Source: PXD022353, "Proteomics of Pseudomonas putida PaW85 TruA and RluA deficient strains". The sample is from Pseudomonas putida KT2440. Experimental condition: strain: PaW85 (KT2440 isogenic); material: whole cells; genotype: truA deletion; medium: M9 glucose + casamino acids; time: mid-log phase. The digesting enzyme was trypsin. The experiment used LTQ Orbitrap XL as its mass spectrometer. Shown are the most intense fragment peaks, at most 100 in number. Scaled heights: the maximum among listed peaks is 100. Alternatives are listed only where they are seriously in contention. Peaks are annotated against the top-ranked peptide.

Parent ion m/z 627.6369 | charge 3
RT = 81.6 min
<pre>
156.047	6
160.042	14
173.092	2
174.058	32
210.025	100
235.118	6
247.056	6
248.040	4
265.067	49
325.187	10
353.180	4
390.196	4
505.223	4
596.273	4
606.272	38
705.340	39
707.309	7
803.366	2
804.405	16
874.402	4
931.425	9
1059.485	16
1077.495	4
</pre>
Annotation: a2 173.092, y3 390.196, y4 505.223, y5 606.272, y6 705.340, b16^2+ 803.366, y7 804.405, b9-H2O 874.402, b10-H2O 931.425, b11-H2O 1059.485, b11 1077.495
Candidate peptides:
1. EAGLPHTDAGQVVTDNEK [very likely]
Precursor error: -1.2 ppm
Intensity explained: 36%
Cleavages seen: 6 of 17
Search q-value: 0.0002